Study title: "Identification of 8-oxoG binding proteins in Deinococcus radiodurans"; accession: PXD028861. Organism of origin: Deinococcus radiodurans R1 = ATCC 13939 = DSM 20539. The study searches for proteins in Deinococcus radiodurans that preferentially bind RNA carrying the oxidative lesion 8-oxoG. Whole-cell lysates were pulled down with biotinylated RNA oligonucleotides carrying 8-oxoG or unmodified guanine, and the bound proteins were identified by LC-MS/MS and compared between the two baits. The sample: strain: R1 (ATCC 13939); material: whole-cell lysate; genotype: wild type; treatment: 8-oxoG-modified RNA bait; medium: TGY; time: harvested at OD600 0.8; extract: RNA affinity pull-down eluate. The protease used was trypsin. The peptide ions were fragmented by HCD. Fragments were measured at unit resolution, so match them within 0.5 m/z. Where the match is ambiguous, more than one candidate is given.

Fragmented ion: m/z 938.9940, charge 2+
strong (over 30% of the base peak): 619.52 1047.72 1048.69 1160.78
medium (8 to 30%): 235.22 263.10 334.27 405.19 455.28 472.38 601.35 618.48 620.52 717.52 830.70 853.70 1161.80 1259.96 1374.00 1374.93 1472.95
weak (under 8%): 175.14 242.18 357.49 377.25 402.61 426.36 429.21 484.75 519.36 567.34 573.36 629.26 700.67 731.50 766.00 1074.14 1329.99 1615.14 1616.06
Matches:
  VYAAVNVLPESDFPVTR, 0.99
Formula: C86H133N21O26; Calculated monoisotopic mass: 1875.9731 Da; Mass error: +0.2 ppm; Bond coverage: 10 of 16; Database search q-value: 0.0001; From protein: Thioredoxin-like fold domain-containing protein (DR_2019, Q9RSV3); Taxon: Deinococcus radiodurans
Explained peaks:
| m/z | ion |
|---|---|
| 1047.72 | y9 |
| 1160.78 | y10 |
| 1048.69 | y9 iso1 |
| 619.52 | y5 |
| 1374.00 | y12 |
| 334.27 | b3 |
| 1259.96 | y11 |
| 1161.80 | y10 iso1 |
| 263.10 | b2 |
| 620.52 | y5 iso1 |
| 1374.93 | y12 iso1 |
| 601.35 | b6-NH3 or y5-H2O |
| 455.28 | y4-NH3 |
| 472.38 | y4 |
| 618.48 | b6 |
| 235.22 | a2 |
| 717.52 | b7 |
| 405.19 | b4 |
| 830.70 | b8 |
| 1472.95 | y13 |
| 700.67 | b7-NH3 |
| 1616.06 | y15 iso1 |
| 357.49 | y3-H2O |
| 1615.14 | y15 |
| 175.14 | y1 |
| 377.25 | a4 |